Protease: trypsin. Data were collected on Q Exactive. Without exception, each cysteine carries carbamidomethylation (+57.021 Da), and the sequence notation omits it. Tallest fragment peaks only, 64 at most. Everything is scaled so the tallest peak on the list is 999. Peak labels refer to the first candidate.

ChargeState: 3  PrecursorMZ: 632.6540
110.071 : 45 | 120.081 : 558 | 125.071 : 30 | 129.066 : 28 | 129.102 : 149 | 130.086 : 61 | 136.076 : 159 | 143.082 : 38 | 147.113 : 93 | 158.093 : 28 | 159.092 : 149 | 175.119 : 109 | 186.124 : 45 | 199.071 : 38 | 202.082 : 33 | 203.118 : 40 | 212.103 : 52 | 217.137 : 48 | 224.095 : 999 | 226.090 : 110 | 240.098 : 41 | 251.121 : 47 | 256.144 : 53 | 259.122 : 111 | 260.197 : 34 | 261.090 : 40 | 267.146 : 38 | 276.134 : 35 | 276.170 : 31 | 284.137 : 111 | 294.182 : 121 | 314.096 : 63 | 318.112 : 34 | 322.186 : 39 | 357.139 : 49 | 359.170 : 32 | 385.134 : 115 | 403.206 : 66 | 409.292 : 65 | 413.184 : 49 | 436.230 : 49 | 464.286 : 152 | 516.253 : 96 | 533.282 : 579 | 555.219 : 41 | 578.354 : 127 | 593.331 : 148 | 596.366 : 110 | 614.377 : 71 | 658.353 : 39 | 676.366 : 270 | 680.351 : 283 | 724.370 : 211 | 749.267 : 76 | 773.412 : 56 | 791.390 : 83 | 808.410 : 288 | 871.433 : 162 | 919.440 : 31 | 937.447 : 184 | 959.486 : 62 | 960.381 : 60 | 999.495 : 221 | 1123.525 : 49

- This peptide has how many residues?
  It has 15 residues.

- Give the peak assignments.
  175.119 [y1 +R] | 322.186 [y2 +F] | 436.230 [y3 +N] | 533.282 [y4 +P] | 267.146 [y4 2+] | 680.351 [y5 +F] | 808.410 [y6 +Q] | 937.447 [y7 +E] | 1123.525 [y8 +W] | 276.170 [b2 +KF] | 676.366 [b6] | 773.412 [b7 +P] | 158.093 [y1-NH3] | 516.253 [y4-NH3] | 791.390 [y6-NH3] | 919.440 [y7-H2O] | 658.353 [b6-H2O] | 212.103 [internal PN] | 256.144 [internal PW-CO] | 276.134 [internal QF] | 284.137 [internal PW] | 359.170 [internal FPN] | 413.184 [internal PWE] | 120.081 [imm(F)] | 159.092 [imm(W)]

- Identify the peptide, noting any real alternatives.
  KFELSAPWEQFPNFR, probability 99%
Probably co-isolated: ESDAYNSMGAFMEGLFK [z=3] - 147.113 [y1] | 294.182 [y2] | 464.286 [y4] | 593.331 [y5] | 724.370 [y6] | 871.433 [y7] | 999.495 [y9]